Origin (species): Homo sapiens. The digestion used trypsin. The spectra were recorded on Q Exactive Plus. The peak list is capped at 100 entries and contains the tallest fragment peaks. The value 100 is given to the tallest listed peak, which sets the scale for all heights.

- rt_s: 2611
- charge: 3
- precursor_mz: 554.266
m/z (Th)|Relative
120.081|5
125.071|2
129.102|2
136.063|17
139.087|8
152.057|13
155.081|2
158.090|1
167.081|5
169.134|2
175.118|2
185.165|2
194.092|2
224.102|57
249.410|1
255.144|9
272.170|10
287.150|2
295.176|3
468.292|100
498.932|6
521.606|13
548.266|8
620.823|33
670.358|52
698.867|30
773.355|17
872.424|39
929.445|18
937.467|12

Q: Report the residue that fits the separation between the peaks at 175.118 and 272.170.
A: Difference 97.052, in line with proline (P) (residue mass 97.053).

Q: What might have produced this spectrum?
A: S(ph)PGVFRPEQDPVPR
Confidence: very high

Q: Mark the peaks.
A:
| m/z | ion |
|---|---|
| 468.292 | y4 |
| 224.102 | b3-H3PO4 |
| 670.358 | y11^2 |
| 620.823 | y10^2 |
| 698.867 | y12^2 |
| 521.606 | prec-H3PO4^3 |
| 937.467 | y8 |
| 272.170 | y2 |
| 255.144 | y2-NH3 |
| 548.266 | prec-H2O^3 |
| 167.081 | b2-H3PO4 |
| 120.081 | Imm-F |
| 175.118 | y1 |
| 155.081 | internal-PG |
| 158.090 | y1-NH3 |

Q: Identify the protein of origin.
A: Nonsense-mediated mRNA decay factor SMG7 (SMG7, Q92540), residues 897 to 910.

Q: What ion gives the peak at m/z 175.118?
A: The ion y1 gives the peak at m/z 175.118; it corresponds to the last residue (R), charge 1+.

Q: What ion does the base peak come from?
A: The peak at m/z 468.292 is assigned to y4, which represents the last 4 residues (PVPR), charge 1+.

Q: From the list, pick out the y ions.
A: y1, y2, y4, y8, y10, y11 and y12.